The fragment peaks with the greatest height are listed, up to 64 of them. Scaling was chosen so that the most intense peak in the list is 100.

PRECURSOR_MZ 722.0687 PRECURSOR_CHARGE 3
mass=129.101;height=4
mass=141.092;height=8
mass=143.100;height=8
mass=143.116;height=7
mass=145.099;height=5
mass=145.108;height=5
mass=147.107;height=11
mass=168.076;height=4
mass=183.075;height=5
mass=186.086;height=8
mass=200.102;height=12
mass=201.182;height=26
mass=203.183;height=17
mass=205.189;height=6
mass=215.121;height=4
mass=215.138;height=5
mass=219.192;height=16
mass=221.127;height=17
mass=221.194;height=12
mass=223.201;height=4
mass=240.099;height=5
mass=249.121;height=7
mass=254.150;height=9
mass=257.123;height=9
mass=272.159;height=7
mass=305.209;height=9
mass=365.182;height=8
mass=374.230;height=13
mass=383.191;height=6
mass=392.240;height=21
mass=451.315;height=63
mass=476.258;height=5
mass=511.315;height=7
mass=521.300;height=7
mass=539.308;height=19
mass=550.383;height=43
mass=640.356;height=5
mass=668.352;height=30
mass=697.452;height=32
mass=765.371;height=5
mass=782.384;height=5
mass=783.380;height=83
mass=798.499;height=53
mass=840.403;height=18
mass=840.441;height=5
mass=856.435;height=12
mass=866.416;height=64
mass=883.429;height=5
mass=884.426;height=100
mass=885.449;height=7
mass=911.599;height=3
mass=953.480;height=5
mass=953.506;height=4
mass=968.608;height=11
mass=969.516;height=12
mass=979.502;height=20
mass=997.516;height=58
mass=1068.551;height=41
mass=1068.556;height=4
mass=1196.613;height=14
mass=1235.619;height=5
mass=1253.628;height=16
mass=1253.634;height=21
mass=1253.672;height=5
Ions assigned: 451.315 [y1], 550.383 [y2], 697.452 [y3], 798.499 [y4], 911.599 [y5], 968.608 [y6], 392.240 [b1], 539.308 [b2], 668.352 [b3], 783.380 [b4], 884.426 [b5], 997.516 [b6], 1068.551 [b7], 1196.613 [b8], 1253.634 [b9], 521.300 [b2-H2O], 765.371 [b4-H2O], 866.416 [b5-H2O], 979.502 [b6-H2O], 1235.619 [b9-H2O], 511.315 [a2], 640.356 [a3], 856.435 [a5], 969.516 [a6], 186.086 [internal QG], 200.102 [internal AQ], 215.138 [internal TI], 221.127 [internal TF-CO], 249.121 [internal TF], 254.150 [internal GIT-H2O], 257.123 [internal AQG], 272.159 [internal GIT], 305.209 [whole tag]
Best candidate: (itraq8)-SFEDTIAQGITFVK(itraq8), 0.99
Calculated monoisotopic mass: 2163.2037 Da
Share of listed intensity explained: 76%
Protein: Thioredoxin domain-containing protein 5 (Txndc5, Q91W90)
Taxon: Mus musculus
Measured neutral mass: 2163.184 Da
Order taken from the database: none

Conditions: The biological source of the sample is Mus musculus. Sample conditions: material: cultured fibroblast cells; time: 24 h treatment; medium: DMEM with 10% fetal bovine serum; mixed in run: normal NIH-3T3 and Ras-transformed NIH-3T3 cells treated with vehicle (DMSO), geldanamycin, PU-H71 or pochoxime A. Digestion: trypsin. Measured on TripleTOF 5600.